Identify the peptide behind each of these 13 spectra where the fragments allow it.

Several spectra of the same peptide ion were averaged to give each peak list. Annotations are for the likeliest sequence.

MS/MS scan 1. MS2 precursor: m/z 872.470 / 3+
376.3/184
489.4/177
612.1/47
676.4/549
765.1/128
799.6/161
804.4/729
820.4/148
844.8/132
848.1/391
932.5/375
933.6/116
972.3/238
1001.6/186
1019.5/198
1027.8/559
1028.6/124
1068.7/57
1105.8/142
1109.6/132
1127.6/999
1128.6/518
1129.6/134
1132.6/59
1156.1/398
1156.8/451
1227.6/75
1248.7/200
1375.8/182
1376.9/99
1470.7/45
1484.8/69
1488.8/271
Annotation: y8 = 804.4 | y11 = 1127.6 | b1 = 376.3 | b2 = 489.4 | b7 = 932.5 | b9 = 1132.6 | b11 = 1375.8 | b12 = 1488.8 | b17(2+) = 1027.8 | b19(2+) = 1105.8 | y11-H2O = 1109.6 | y12-H2O(2+) = 612.1 | b8-H2O = 1001.6 | b12-H2O = 1470.7 | b14-H2O(2+) = 848.1 | b8 or y20-H2O(2+) = 1019.5 | b7 M+1 = 933.6 | y11 M+1 = 1128.6 | b11 M+1 = 1376.9
Match: (itraq8)-ALADSGLSLDQIHSVELVGSGSR (confidence 0.99)

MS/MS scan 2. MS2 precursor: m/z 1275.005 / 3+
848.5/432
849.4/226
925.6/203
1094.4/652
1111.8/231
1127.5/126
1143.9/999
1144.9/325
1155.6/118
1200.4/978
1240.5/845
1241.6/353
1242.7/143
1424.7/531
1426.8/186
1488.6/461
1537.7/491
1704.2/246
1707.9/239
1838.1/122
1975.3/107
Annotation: y8 = 848.5 | y11 = 1240.5 | y13 = 1424.7 | y14 = 1537.7 | y16 = 1707.9 | b8 = 1155.6 | b15(2+) = 925.6 | b18(2+) = 1094.4 | b19(2+) = 1143.9 | b20(2+) = 1200.4 | b25(2+) = 1488.6 | y8 M+1 = 849.4 | y11 M+1 = 1241.6
Match: (itraq8)-ILGVHIMSPNAGELIHEAVLAINYDASSEDIAR (confidence 0.70); else (itraq8)-ILGVHIM(ox)APNAGELIHEAVLAINYDASSEDIAR (confidence 0.20)
More than one sequence is compatible with the scan.

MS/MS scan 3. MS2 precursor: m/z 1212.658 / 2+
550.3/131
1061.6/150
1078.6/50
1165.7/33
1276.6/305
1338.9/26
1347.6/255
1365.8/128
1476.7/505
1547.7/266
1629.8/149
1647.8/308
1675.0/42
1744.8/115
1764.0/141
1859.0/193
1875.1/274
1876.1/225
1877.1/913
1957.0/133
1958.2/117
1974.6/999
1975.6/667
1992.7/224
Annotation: y2 = 550.3 | y15 = 1877.1 | b9 = 1276.6 | b10 = 1347.6 | b11 = 1476.7 | b12 = 1547.7 | b15 = 1875.1 | y15-H2O = 1859.0 | b13-NH3 = 1629.8 | b14-NH3 = 1744.8 | b16-NH3 = 1957.0 | b15 M+1 = 1876.1 | b16-NH3 M+1 = 1958.2
Match: (itraq8)-QDSNTPLSEAEAVDLVK(itraq8) (confidence 0.90)

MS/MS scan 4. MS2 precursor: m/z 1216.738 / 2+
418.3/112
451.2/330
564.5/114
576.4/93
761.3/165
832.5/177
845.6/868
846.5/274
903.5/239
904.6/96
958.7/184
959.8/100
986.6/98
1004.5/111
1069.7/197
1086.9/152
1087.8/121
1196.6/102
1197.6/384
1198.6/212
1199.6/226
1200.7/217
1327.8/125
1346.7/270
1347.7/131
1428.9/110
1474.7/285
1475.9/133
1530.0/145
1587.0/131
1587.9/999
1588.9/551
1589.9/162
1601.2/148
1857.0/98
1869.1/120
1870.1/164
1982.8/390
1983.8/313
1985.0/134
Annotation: y1 = 451.2 | y2 = 564.5 | y5 = 845.6 | y6 = 958.7 | y7 = 1086.9 | y9 = 1327.8 | y10 = 1428.9 | y11 = 1530.0 | y12 = 1601.2 | y15 = 1857.0 | b3 = 576.4 | b5 = 761.3 | b6 = 832.5 | b7 = 903.5 | b8 = 1004.5 | b11 = 1346.7 | b12 = 1474.7 | b13 = 1587.9 | b16 = 1869.1 | y7-NH3 = 1069.7 | y8-H2O = 1196.6 | y8-NH3 = 1197.6 | b8-H2O = 986.6 | y5 M+1 = 846.5 | b7 M+1 = 904.6 | y6 M+1 = 959.8 | y7 M+1 = 1087.8 | y8-NH3 M+1 = 1198.6 | b11 M+1 = 1347.7 | b12 M+1 = 1475.9 | b13 M+1 = 1588.9 | b16 M+1 = 1870.1
Match: (itraq8)-SALGQAATTLQQLPALIK(itraq8) (confidence 0.99)

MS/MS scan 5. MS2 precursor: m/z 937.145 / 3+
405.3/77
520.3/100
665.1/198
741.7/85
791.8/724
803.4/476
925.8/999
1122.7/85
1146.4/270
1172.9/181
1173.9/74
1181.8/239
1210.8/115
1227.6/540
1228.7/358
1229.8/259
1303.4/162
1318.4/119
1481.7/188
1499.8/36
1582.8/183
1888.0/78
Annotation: y7 = 803.4 | y11 = 1227.6 | y12(2+) = 665.1 | y14 = 1499.8 | b9 = 1122.7 | b13 = 1481.7 | b14 = 1582.8 | b14(2+) = 791.8 | b21(2+) = 1146.4 | b22(2+) = 1181.8 | b24(2+) = 1318.4 | b22-H2O(2+) = 1172.9 | b13(2+) or y14-H2O(2+) = 741.7 | y11 M+1 = 1228.7
Match: (itraq8)-VPSTGFAASSTGNTPNNVNGLALC(cam)R (confidence 0.60); else other (confidence 0.40)

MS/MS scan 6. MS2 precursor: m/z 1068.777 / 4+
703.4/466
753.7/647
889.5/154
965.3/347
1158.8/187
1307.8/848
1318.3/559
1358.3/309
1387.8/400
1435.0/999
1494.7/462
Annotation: y10 = 1435.0 | y11(2+) = 753.7 | y21(2+) = 1307.8 | y22(2+) = 1358.3 | b7 = 1158.8
Match: (itraq8)-SVYFDLEDLGNTTGQWDVYGSDAPSPYNPLQSK(itraq8) (confidence 0.60); else other (confidence 0.40)

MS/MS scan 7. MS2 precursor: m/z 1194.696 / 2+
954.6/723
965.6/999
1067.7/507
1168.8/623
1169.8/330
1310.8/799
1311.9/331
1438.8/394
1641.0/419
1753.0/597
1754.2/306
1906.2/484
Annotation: y9 = 954.6 | y10 = 1067.7 | y11 = 1168.8 | y13 = 1310.8 | y17 = 1753.0 | b6 = 965.6 | y11 M+1 = 1169.8 | y13 M+1 = 1311.9 | y17 M+1 = 1754.2
Match: (itraq8)-TMVITDLAATLVQSGVPVIR (confidence 0.90)

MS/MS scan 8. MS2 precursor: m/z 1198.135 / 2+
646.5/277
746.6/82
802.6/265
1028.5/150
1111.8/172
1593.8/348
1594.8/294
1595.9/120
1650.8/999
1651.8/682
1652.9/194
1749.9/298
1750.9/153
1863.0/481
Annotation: y13 = 1593.8 | y14 = 1650.8 | y15 = 1749.9 | y16 = 1863.0 | b3 = 646.5 | b5 = 802.6 | b8 = 1111.8 | y13 M+1 = 1594.8 | y14 M+1 = 1651.8 | y15 M+1 = 1750.9
Match: (itraq8)-LDLVGPIVEQPEYNMFAR (confidence 0.90)

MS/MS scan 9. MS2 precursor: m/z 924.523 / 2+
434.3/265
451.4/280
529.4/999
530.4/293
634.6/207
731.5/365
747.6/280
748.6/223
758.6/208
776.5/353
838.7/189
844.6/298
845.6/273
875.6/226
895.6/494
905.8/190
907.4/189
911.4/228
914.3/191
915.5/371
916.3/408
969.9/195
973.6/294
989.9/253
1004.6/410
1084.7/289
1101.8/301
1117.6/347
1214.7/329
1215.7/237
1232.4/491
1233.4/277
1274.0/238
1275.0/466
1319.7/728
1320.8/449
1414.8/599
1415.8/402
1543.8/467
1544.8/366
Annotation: y4 = 529.4 | y6 = 731.5 | y7 = 844.6 | y8 = 973.6 | y9 = 1101.8 | y10 = 1214.7 | y12 = 1414.8 | b1 = 434.3 | b4 = 747.6 | b5 = 875.6 | b6 = 1004.6 | b7 = 1117.6 | b9 = 1319.7 | b11-NH3 = 1543.8 | p-H2O(2+) = 915.5 | y4 M+1 = 530.4 | y10 M+1 = 1215.7 | b9 M+1 = 1320.8 | y12 M+1 = 1415.8 | b11-NH3 M+1 = 1544.8
Match: (itraq8)-ESLLQEISDLQLR (confidence 0.99)

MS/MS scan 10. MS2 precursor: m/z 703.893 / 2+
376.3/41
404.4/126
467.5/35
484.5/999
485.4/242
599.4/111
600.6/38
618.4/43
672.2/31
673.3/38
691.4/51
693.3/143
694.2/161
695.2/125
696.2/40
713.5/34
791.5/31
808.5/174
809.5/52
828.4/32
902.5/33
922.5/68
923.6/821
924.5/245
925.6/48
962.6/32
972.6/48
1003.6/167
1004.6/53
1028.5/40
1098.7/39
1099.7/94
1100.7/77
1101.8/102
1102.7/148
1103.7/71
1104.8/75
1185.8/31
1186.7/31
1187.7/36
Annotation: y4 = 484.5 | y5 = 599.4 | y8 = 902.5 | y9 = 1003.6 | b1 = 404.4 | b4 = 693.3 | b5 = 808.5 | b6 = 923.6 | b5-NH3 = 791.5 | b8-H2O = 1101.8 | a1 = 376.3 | y4 M+1 = 485.4 | y5 M+1 = 600.6 | b5 M+1 = 809.5 | b6 M+1 = 924.5 | y9 M+1 = 1004.6
Match: (itraq8)-VTTSDDPVIR (confidence 0.99)

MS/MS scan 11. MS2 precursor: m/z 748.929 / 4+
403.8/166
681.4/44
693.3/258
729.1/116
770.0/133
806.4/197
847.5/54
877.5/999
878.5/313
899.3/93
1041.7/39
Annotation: b3 = 693.3 | b4 = 806.4 | b4(2+) = 403.8 | b5 = 877.5 | b5 M+1 = 878.5
Match: (itraq8)-WAMLAVPGILVPEALGYGNWVK(itraq8) (confidence 0.60); else other (confidence 0.40)

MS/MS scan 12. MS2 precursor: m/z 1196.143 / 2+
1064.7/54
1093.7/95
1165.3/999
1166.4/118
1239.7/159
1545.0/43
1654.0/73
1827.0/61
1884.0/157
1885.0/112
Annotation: y13 = 1827.0 | b7 = 1239.7 | b11 = 1654.0 | b13 = 1884.0 | a6 = 1064.7 | b13 M+1 = 1885.0
Match: (itraq8)-IFFHGWFM(ox)GPLTEGK(itraq8) (confidence 0.80); else (itraq8)-IFFHGW(ox)FMGPLTEGK(itraq8) (confidence 0.05)
The site of the modification is ambiguous.

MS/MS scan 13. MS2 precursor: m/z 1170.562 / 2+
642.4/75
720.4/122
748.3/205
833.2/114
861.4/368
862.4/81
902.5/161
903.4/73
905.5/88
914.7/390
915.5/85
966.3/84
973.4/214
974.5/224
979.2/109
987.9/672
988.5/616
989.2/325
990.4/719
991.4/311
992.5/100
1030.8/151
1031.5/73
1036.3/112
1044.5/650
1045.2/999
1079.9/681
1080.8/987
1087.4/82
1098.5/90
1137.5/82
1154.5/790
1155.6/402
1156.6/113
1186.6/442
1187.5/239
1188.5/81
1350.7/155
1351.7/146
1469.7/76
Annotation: y10 = 1154.5 | y12 = 1350.7 | b3 = 748.3 | b4 = 861.4 | b5 = 990.4 | b6 = 1087.4 | b7 = 1186.6 | b8(2+) = 642.4 | b10 = 1469.7 | b13(2+) = 914.7 | b14(2+) = 987.9 | b15(2+) = 1044.5 | b16(2+) = 1079.9 | y10-NH3 = 1137.5 | b5-NH3 = 973.4 | a3 = 720.4 | b4 M+1 = 862.4 | b5 M+1 = 991.4 | y10 M+1 = 1155.6 | b7 M+1 = 1187.5 | y12 M+1 = 1351.7
Match: (itraq8)-C(pyrocam)YHIEPVPGEETQFIAY (confidence 0.99)

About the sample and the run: Sample organism: Arabidopsis thaliana. Precursor fragmentation: CID. MS2 resolution: low (0.5 m/z tolerance).